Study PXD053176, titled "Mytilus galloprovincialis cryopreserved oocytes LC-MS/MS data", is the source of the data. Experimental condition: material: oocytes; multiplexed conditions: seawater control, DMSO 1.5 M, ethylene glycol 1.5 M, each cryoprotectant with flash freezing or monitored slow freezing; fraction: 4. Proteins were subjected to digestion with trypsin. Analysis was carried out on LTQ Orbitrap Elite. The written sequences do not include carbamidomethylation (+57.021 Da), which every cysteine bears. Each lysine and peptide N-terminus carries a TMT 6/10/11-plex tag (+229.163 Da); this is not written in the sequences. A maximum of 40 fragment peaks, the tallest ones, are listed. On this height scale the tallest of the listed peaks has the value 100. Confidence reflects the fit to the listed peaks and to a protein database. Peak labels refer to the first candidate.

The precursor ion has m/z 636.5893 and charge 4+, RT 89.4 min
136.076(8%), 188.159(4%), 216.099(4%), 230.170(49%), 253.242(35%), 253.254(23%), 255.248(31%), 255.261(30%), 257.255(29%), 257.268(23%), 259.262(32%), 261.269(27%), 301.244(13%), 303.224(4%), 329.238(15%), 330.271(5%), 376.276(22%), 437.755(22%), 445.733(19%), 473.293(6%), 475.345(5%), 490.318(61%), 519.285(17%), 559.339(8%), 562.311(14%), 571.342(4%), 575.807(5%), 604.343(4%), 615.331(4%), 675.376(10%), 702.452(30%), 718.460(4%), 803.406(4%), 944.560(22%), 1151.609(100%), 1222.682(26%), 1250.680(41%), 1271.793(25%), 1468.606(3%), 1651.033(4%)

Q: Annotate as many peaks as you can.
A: {"136.08": "imm(Y)", "216.10": "int. NT", "230.17": "intact tag", "376.28": "y1", "437.76": "b4(2+)", "473.29": "y2-17", "490.32": "y2", "519.29": "b5(2+)", "675.38": "b8(2+)", "702.45": "b2", "1151.61": "b6", "1222.68": "a7", "1250.68": "b7"}

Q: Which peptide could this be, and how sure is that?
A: KN(+0.98)GDYNVVINTDM(+15.99)NNK (very high)

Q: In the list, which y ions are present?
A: y1 and y2.

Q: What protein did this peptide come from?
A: Vitellogenin domain-containing protein (MGAL_10B076141, A0A8B6HLJ4), residues 1298 to 1313.

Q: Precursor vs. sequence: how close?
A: The theoretical m/z is 636.5899, which gives an error of -1.0 ppm.